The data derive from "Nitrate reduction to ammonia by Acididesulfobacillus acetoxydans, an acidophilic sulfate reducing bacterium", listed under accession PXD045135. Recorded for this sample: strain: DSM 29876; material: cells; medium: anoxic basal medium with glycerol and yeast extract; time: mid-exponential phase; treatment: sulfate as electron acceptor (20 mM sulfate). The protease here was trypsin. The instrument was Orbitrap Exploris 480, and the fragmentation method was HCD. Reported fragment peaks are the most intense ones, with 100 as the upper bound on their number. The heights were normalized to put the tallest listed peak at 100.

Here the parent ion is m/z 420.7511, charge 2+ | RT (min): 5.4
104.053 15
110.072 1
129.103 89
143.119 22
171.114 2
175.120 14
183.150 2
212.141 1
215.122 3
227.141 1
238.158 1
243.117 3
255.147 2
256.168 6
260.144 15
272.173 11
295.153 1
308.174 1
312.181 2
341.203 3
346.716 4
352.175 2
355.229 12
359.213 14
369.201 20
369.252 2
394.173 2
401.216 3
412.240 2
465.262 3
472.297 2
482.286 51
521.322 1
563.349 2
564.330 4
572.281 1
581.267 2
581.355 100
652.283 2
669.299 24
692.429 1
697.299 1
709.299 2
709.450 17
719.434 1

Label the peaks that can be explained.
175.120 y1, 312.181 y2, 369.201 y3, 482.286 y4, 581.355 y5, 709.450 y6, 355.229 y6^2+, 260.144 b2, 359.213 b3, 472.297 b4, 295.153 y2-17, 352.175 y3-17, 465.262 y4-17, 564.330 y5-17, 692.429 y6-17, 346.716 y6-17^2+, 243.117 b2-17, 341.203 b3-18, 412.240 precursor-17^2+, 143.119 LG-28 internal, 171.114 LG internal, 308.174 LGH internal, 104.053 imm(M), 110.072 imm(H)

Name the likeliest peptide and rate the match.
MKVLGHR, very strong, 99%

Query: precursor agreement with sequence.
From the calculated m/z, 420.7473, an error of +9.1 ppm follows.

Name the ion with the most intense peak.
The annotation at m/z 581.355 is y5, which stands for the last 5 residues (VLGHR), charge 1+.